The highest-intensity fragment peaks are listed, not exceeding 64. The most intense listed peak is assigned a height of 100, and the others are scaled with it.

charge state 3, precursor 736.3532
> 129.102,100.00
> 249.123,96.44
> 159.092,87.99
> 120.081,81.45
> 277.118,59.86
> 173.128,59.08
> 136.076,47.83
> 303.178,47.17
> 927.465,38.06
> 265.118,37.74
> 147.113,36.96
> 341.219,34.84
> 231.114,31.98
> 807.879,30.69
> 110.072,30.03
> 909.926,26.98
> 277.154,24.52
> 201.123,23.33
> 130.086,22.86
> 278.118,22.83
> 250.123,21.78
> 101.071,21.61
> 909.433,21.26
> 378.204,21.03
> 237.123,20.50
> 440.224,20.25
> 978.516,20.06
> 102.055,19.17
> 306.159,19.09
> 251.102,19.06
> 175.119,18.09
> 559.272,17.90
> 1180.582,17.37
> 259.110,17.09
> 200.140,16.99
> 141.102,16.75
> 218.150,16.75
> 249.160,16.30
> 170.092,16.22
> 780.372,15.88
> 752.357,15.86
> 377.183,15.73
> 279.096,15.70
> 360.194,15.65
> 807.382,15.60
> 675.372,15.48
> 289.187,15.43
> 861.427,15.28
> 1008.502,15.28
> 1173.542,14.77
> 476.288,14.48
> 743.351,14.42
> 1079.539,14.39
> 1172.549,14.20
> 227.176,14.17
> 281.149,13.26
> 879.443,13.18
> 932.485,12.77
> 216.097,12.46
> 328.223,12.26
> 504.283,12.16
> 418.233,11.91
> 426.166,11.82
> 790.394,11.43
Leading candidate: EFLWQEGHTAFADKEEAAK, probability 99%
Mods: none
Calculated monoisotopic mass: 2206.0331 Da
Cleavages seen: 13 of 18
Measured neutral mass: 2206.038 Da
Order not fixed by the main ion series: E1-F2, W4-Q5, E6-H8, K14-E15
Interpreted peaks: Imm-Q 101.071; a1 102.055; Imm-H 110.072; Imm-F 120.081; y1-18 129.102; y1-17 130.086; y1 147.113; Imm-W 159.092; y2-18 200.140; y2-17 201.123; y2 218.150; a2 249.123; b2-18 259.110; b2 277.118; y3 289.187; y4 418.233; y6 675.372; y14-18^2 743.351; y14^2 752.357; y7 790.394; y15-18^2 807.382; y15-17^2 807.879; y8 861.427; y16^2 909.433; y16^2 13C 909.926; y9 1008.502; y10 1079.539; y11 1180.582

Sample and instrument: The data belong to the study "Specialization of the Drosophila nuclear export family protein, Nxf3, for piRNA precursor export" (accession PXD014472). Sample species: Drosophila melanogaster. The sample: strain: w1118; material: ovary; genotype: wild type (control); time: 3-5 days old; treatment: Nxf3 immunoprecipitation; extract: anti-Nxf3 immunoprecipitate, on-bead trypsin digest. Digestion protease: trypsin. Fragmentation: HCD; instrument: Q Exactive HF.